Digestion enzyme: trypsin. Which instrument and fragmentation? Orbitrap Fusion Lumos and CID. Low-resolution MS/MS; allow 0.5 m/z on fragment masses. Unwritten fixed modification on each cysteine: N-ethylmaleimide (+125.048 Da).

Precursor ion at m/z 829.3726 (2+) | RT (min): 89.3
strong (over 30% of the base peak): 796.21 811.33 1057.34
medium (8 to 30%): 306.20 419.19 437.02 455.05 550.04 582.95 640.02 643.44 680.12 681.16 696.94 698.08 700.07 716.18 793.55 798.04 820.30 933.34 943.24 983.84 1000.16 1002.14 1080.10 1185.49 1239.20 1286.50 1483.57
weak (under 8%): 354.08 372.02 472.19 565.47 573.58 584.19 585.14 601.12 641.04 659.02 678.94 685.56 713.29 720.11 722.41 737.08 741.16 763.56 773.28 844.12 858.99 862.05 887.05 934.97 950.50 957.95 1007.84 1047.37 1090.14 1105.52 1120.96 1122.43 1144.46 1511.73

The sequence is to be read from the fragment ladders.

Precursor m/z 829.3726, charge 2+, neutral mass 1656.731 Da.

From the C-terminus, the y series, with water plus one proton (19.018) as its origin:
y2 306.20: +287.18 = a gap (could be M + R, or T + W, in either order)
y3 419.19: +112.99 = L/I
y4 550.04: +130.85 = M
y6 796.21: +246.17 = a gap (could be D + M, or F + V, or M(+15.99) + V, in either order)
y7 943.24: +147.03 = F
y8 1000.16: +56.92 = G
y9 1057.34: +57.18 = G
y10 1185.49: +128.15 = K/Q
y11 1286.50: +101.01 = T
Gap from the last y ion to MH+: 371.24 = an unread stretch

b-ion ladder, read starting at the N-terminus, from a single proton (1.007):
b(n) 372.02: +371.01 = an unread stretch
b(n) 601.12: +229.10 = a gap (could be D + N, or K/Q + T, in either order)
b(n) 1239.20: +638.08 = an unread stretch
b(n) 1483.57: +244.37 = a gap (could be D + E, or F + P, or L/I + M, or M(+15.99) + P, in either order)
The last b ion falls 156.16 short of MH+ minus water, which corresponds to R

b 1483.57 plus y 306.20 differs from the neutral mass plus two protons by 131.02 = M

Putting the steps together: {371.01}T(K/Q)GGF{246.17}MLMR. This is not a full sequence. Any L could be I.

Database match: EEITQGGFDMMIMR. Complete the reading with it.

Gap 371.01 -> EEI (371.169)
Gap 246.17 -> DM (246.067)
The whole peptide comes to 1656.731 Da, against 1656.731 measured.

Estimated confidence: very high
Labelled peaks: y2 at 306.20, b3-H2O at 354.08, b3 at 372.02, y3 at 419.19, b4-H2O at 455.05, y7 2+ at 472.19, y4 at 550.04, b5 at 601.12, b6-H2O at 640.02, y12 2+ at 700.07, y6 at 796.21, precursor-H2O 2+ at 820.30, b8-H2O at 844.12, y7 at 943.24, y8 at 1000.16, y9 at 1057.34, y10 at 1185.49, b11 at 1239.20, y11 at 1286.50, b13 at 1483.57